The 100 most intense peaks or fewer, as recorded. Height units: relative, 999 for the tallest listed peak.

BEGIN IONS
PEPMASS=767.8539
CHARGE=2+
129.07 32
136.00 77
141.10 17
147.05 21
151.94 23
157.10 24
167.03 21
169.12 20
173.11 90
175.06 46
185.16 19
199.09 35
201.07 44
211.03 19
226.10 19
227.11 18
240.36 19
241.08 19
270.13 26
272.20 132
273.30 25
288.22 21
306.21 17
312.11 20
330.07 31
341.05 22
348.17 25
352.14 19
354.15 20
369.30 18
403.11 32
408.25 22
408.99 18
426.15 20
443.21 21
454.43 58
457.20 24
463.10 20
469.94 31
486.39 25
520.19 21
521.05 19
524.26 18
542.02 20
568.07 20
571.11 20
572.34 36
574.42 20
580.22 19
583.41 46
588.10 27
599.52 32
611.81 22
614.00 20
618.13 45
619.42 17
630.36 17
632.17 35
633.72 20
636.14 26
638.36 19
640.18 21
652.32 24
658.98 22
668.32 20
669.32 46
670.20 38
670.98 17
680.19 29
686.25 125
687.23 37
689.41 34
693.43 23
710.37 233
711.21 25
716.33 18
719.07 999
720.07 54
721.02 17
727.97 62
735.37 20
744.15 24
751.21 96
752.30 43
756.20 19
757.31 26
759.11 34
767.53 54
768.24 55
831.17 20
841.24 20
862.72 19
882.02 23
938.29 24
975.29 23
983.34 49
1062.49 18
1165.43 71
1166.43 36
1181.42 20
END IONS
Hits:
1. RVGNSGDAPELS(+79.97)PR (99%)
Calculated mass: 1533.6937 Da
Protein match: Leucine zipper protein 1 (Luzp1, Q8R4U7)
Residues: 971-984
Species: Mus musculus
Order not shown by the fragments: R1-D7, P9-E10, L11-S12
Peak identities: 719.07 p-H3PO4 2+, 272.20 y2, 686.25 b7, 751.21 y7-H3PO4, 1165.43 b12-H3PO4, 983.34 b10, 669.32 b7-NH3, 175.06 y1, 752.30 y7-H3PO4 M+1, 687.23 b7 M+1, 1166.43 b12-H3PO4 M+1, 129.07 a1, 680.19 y6-H3PO4, 757.31 b8, 157.10 y1-H2O, 341.05 y3-H3PO4, 668.32 b7-H2O, 1181.42 y12-H3PO4

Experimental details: Sample source (organism): Mus musculus. Sample details: material: endothelial cells; extract: phosphopeptide enrichment, TiO2. Note that the instrument was Orbitrap Fusion Lumos. Fragment tolerance: 0.5 m/z.